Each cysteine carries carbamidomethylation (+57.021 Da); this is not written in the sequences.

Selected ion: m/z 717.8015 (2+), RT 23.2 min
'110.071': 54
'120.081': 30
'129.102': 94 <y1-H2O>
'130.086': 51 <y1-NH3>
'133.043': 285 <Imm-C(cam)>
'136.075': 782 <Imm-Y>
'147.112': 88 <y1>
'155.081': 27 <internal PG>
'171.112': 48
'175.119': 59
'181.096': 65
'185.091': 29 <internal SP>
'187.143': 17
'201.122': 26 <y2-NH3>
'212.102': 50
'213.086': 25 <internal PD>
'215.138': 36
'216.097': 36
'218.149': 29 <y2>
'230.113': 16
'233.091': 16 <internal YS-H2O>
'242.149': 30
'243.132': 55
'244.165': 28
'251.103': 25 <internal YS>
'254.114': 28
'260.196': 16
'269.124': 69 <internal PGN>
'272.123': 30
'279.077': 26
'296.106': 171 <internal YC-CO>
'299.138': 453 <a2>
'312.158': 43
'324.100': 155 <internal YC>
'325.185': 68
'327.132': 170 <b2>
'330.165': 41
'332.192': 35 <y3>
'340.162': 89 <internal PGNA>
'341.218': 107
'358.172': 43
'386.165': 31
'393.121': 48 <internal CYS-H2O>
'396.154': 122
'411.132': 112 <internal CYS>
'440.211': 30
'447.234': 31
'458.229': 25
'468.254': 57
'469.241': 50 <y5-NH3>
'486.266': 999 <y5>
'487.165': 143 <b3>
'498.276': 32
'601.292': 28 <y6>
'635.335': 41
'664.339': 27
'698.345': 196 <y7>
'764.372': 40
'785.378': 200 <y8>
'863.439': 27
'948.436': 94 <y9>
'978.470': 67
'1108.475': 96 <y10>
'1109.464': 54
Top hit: YYCYSPDPGNAK (prob. 0.99)
Mods: only the fixed ones; Precursor mass error: -2.6 ppm; Source protein: Syntaxin-binding protein 3 (STXBP3, O00186); Protein positions: 157-168; Measured neutral mass: 1433.588 Da; Residues whose order the peaks leave open: P8-G9
Probably mixed in: LGATIDVEHSHVR, charge 2, m/z 717.38; its peaks: b2 171.112, y1 175.119, b3 242.149, y4 498.276, y5 635.335, y8 978.470

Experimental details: The material is from Homo sapiens. Note that fragmentation was by HCD.